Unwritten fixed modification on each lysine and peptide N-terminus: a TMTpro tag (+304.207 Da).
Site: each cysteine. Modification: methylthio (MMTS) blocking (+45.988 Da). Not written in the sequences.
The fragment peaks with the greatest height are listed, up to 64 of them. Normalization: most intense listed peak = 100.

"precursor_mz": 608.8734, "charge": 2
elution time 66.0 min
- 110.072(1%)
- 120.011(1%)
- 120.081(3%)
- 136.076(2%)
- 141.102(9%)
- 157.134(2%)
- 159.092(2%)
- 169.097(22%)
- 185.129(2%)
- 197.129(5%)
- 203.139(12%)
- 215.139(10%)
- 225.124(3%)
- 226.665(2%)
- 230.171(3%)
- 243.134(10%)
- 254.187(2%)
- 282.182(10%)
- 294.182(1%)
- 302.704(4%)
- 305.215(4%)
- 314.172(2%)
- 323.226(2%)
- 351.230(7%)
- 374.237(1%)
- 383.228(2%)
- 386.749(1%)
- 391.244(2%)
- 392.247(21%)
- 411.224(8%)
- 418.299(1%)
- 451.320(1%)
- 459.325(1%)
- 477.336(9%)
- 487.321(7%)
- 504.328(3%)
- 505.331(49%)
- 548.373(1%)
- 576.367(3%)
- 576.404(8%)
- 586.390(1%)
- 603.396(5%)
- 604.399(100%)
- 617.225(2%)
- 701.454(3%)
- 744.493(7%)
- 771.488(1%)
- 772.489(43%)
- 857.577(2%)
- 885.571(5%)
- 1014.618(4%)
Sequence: SLVPAAELL
Confidence: 0.95
Next best: none found
Elemental formula: C50[13C]7H98N10[15N]2O16 | Precursor error: -6.3 ppm | Cleavages seen: 5 of 8 | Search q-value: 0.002 | Protein: Plectin (PLEC, Q15149) | Protein positions: 3116-3124
Peak labels:
* 604.399 = b3
* 505.331 = b2
* 772.489 = b5
* 169.097 = int(PA)
* 392.247 = b1
* 243.134 = int(EL)
* 215.139 = int(EL-CO)
* 141.102 = int(PA-CO)
* 477.336 = a2
* 576.404 = a3
* 744.493 = a5
* 487.321 = b2-H2O
* 197.129 = int(VP)
* 305.215 = intact tag
* 701.454 = b4
* 225.124 = int(EL-H2O)
* 314.172 = int(AEL)
* 586.390 = b3-H2O

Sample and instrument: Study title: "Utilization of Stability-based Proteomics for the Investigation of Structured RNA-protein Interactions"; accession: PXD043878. Biological source: Homo sapiens. Sample details: strain: LNCaP; material: nuclear lysate. Proteolysis was carried out with trypsin. MS instrument: Orbitrap Exploris 480 | fragmentation: HCD.